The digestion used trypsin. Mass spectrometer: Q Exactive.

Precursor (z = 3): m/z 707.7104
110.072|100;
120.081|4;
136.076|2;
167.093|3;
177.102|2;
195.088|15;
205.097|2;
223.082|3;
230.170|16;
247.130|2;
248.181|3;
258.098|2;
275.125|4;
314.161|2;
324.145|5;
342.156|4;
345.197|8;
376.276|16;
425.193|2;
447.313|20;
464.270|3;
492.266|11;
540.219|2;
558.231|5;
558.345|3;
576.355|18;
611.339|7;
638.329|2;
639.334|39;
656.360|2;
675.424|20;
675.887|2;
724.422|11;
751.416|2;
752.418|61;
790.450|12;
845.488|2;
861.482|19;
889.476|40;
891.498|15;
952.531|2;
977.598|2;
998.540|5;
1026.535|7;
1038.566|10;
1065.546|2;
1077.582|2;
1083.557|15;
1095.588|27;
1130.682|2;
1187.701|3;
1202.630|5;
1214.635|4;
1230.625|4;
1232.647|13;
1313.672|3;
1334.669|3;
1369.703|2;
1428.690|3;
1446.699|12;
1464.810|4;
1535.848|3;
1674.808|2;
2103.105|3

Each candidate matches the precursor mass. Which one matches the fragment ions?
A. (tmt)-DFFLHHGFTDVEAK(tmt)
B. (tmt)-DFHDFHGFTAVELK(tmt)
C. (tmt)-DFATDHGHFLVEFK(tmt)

A: (tmt)-DFFLHHGFTDVEAK(tmt). Matches among the b and y ions: 20 for A, 3 for B and 3 for C.

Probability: 99%
Annotation: 110.072 Imm-H, 752.418 b4, 889.476 b5, 639.334 b3, 1095.588 y8, 447.313 y2, 675.424 y4, 861.482 a5, 576.355 y3, 230.170 tag ion, 376.276 y1, 1083.557 b7, 891.498 y6, 195.088 int. HG, 1232.647 y9, 1446.699 b10, 790.450 y5, 492.266 b2, 724.422 a4, 1038.566 y7, 345.197 b1, 611.339 a3, 1026.535 b6, 998.540 a6, 1202.630 a8, 342.156 int. HGF, 1214.635 y9-18, 1230.625 b8, 275.125 int. HH, 120.081 Imm-F, 1428.690 b10-18, 558.345 y3-18, 1313.672 b9-18, 464.270 a2, 167.093 int. HG-28, 1077.582 y8-18, 247.130 int. HH-28, 1065.546 b7-18, 1674.808 b12, 205.097 int. GF, 1369.703 y10, 177.102 int. GF-28